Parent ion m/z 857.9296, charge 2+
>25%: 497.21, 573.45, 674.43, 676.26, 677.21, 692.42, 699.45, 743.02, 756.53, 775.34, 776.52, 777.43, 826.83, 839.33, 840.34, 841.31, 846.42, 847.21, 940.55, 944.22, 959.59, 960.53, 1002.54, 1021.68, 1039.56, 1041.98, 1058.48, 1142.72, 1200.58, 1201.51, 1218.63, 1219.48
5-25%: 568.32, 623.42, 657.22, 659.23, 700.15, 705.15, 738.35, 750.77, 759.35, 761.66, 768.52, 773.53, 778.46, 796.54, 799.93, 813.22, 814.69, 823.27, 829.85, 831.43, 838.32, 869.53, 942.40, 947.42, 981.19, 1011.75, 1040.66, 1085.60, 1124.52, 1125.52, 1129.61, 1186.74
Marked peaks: 676.26 is y7; 775.34 is y8 +V; 846.42 is y9 +A; 959.59 is y10 +I; 1058.48 is y11 +V; 699.45 is y14^2 +PLE; 743.02 is y15^2 +S; 657.22 is b6; 756.53 is b7 +V; 869.53 is b8 +I; 940.55 is b9 +A; 1039.56 is b10 +V; 659.23 is y7-NH3; 738.35 is b7-H2O; 677.21 is y7 isotope; 776.52 is y8 isotope; 960.53 is y10 isotope; 1040.66 is b10 isotope
ID: DDSPLEVIAVNDSGGVK
Estimated probability: 0.99
Modified residues: none; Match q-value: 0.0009; Source protein: Glyceraldehyde-3-phosphate dehydrogenase (KP509_32G068400, A0A8T2QUK8); Location: 91-107; Measured neutral mass: 1713.845 Da

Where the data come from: Sampled organism(s): Ceratopteris richardii. Conditions of this sample: run type: fraction series; material: frond extract; extract: native extract, size exclusion chromatography. The protease here was trypsin. Acquisition instrument: Orbitrap Fusion. Fragment tolerance: 0.5 m/z.